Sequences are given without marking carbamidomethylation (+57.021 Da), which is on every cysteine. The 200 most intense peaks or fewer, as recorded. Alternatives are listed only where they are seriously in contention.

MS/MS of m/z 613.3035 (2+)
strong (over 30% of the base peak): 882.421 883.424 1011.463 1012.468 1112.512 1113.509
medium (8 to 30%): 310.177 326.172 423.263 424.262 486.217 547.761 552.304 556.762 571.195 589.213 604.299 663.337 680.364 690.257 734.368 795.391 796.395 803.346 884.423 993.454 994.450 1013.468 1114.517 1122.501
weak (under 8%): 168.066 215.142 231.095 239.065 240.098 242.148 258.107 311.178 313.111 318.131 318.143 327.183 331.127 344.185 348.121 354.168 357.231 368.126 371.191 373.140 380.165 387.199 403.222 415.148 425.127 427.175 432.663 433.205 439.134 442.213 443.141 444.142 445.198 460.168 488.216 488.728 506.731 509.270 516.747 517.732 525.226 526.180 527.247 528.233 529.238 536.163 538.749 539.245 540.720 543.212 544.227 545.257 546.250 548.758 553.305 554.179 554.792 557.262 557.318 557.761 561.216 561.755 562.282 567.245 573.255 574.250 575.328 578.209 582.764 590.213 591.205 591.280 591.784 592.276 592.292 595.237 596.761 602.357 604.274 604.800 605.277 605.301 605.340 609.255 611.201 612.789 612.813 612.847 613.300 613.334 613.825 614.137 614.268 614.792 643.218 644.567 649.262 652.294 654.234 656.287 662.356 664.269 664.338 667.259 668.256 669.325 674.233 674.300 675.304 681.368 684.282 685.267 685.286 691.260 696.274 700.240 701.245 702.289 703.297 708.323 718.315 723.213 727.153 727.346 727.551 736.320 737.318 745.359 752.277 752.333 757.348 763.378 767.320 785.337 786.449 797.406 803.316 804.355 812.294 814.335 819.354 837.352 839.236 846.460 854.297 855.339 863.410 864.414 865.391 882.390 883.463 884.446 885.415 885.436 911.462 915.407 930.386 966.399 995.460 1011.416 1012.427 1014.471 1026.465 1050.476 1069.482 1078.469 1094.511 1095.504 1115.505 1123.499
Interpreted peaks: y2 (310.177), y3 (423.263), y4 (552.304), y5 (680.364), y6 (795.391), y7 (882.421), y8 (1011.463), y9 (1112.512), y9^2 (556.762), b2 (215.142), b3 (344.185), b5 (546.250), b6 (674.300), b7 (803.346), y5-H2O (662.356), y5-NH3 (663.337), y7-H2O (864.414), y7-NH3 (865.391), y7-NH3^2 (433.205), y8-H2O (993.454), y9-H2O (1094.511), y9-NH3 (1095.504), y9-H2O^2 (547.761), b3-H2O (326.172), b5-H2O (528.233), b6-H2O (656.287), b7-H2O (785.337), precursor-H2O^2 (604.299), precursor^2 (613.300), QE-H2O internal (240.098), QE internal (258.107), TES internal (318.131), SDQ internal (331.127), QEL internal (371.191), DQE internal (373.140), ESDQ internal (460.168), y2 iso1 (311.178), y4 iso1 (553.305), y9^2 iso1 (557.262), y9^2 iso2 (557.761), precursor-H2O^2 iso1 (604.800), precursor-H2O^2 iso2 (605.301), y5-NH3 iso1 (664.338), b6 iso1 (675.304), y5 iso1 (681.368), y6 iso1 (796.395), y6 iso2 (797.406), b7 iso1 (804.355), y7 iso1 (883.424), y7 iso2 (884.423), y8-H2O iso1 (994.450), y8-H2O iso2 (995.460), y8 iso1 (1012.468), y8 iso2 (1013.468), y8 iso3 (1014.471), y9 iso1 (1113.509), y9 iso2 (1114.517)
Possible identities:
- LTESDQELYK [secure, 99%]
Modified residues: none
Calculated mass: 1224.5874 Da
Precursor mass error: +4.1 ppm
Backbone bonds with an ion: 8 of 9
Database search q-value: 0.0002
Precursor neutral mass: 1224.592 Da

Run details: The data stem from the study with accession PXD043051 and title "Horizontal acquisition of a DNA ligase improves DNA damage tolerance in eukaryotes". The sample was sourced from Adineta vaga. Sample conditions: material: whole animal soluble protein extract. The proteins had been digested by trypsin. Source instrument: timsTOF Pro.